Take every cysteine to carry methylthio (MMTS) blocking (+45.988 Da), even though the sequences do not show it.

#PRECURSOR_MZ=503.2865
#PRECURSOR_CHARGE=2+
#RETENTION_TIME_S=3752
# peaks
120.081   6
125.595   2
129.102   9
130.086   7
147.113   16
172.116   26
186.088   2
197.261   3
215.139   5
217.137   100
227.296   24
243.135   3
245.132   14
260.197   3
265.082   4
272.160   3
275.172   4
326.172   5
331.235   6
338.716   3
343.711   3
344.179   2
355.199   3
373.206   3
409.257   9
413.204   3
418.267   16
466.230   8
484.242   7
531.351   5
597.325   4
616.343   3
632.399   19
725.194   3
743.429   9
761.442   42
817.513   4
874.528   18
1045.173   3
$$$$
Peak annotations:
mz,ion
147.113,y1
260.197,y2
331.235,y3
418.267,y4
531.351,y5
632.399,y6
761.442,y7
874.528,y8
245.132,b2
129.102,y1-H2O
130.086,y1-NH3
743.429,y7-H2O
217.137,a2
215.139,int. TI
243.135,int. LE
272.160,int. ISA
373.206,int. TISA
Candidates, best first:
* MLETISAIK: 99%
Modifications: none
Calculated mass: 1004.5576 Da
Error: +0.8 ppm
Matched intensity: 68%
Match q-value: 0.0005
Residues whose order the peaks leave open: none

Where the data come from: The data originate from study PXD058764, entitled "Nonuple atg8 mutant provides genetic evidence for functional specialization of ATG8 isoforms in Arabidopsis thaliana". This sample is of Arabidopsis thaliana origin. Experimental condition: strain: Col-0; material: seedlings, 7-day-old; extract: streptavidin pull-down of biotinylated proteins, on-bead trypsin digest. The peptides result from digestion with trypsin. Acquisition details: instrument Orbitrap Exploris 480, fragmentation HCD.